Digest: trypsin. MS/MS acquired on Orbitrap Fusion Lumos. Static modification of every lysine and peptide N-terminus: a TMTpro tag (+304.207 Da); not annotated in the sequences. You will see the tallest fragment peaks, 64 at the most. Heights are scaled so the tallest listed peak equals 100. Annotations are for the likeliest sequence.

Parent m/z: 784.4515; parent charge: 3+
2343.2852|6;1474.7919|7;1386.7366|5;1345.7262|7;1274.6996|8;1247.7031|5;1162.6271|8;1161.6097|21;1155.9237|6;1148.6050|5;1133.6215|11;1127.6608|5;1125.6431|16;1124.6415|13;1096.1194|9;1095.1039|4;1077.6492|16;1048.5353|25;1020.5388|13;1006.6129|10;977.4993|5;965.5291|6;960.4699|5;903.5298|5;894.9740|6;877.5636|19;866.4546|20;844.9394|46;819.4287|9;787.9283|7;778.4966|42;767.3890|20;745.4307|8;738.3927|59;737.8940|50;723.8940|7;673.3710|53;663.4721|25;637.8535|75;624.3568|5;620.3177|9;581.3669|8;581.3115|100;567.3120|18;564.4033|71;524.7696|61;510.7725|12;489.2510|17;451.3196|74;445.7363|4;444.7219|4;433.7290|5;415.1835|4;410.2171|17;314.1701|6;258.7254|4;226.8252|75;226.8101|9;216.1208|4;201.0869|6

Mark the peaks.
ion	m/z
int(AE)	201.0869
int(LAE)	314.1701
b5²⁺	410.2171
int(AEVD)	415.1835
b6²⁺	445.7363
y1	451.3196
b7²⁺	489.2510
b8²⁺	524.7696
y2	564.4033
b9²⁺	581.3115
b10²⁺	637.8535
y3	663.4721
b11²⁺	673.3710
b12²⁺	737.8940
b12²⁺ isotope	738.3927
y4	778.4966
b5	819.4287
b14²⁺	844.9394
y5	877.5636
b7-NH3	960.4699
b7	977.4993
y6	1006.6129
a8	1020.5388
b8	1048.5353
y7	1077.6492
a9	1133.6215
b9	1161.6097
b10	1274.6996
b11	1345.7262
b12	1474.7919

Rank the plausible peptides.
{"REGGDASAILAEVDVLK": "99%"}
Another precursor seems to contribute: EADFVVMEPTATPLQQLR (3+), giving b3 620.3177, b4 767.3890, b5 866.4546, b6 965.5291, y10 1124.6415